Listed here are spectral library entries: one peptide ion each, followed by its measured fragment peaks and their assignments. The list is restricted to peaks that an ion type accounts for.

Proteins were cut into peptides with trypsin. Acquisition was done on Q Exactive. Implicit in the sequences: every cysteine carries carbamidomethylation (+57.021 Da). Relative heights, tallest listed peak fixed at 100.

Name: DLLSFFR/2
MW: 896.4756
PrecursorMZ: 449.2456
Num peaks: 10
86.10 27 Imm-L/I
120.08 100 Imm-F
175.12 7 y1
201.12 41 a2
229.12 9 b2
305.16 2 y2-NH3
322.19 2 y2
469.26 2 y3
556.29 26 y4
669.37 26 y5
Conf.: secure

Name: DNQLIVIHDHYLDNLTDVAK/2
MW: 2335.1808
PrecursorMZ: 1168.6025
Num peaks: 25
218.15 15 y2
230.08 15 b2
317.22 19 y3
358.14 87 b3
454.19 14 b4-NH3
471.22 100 b4
533.29 20 y5
567.28 16 b5-NH3
584.30 39 b5
683.37 23 b6
760.42 26 y7
1048.54 16 b9
1151.60 23 y10
1288.65 49 y11
1403.68 45 y12
1540.74 86 y13
1576.77 49 b13
1653.82 44 y14
1690.81 36 b14
1752.88 32 y15
1865.97 19 y16
1886.93 22 b16-H2O
2001.96 16 b17-H2O
2019.96 96 b17
2336.20 90 precursor
Conf.: secure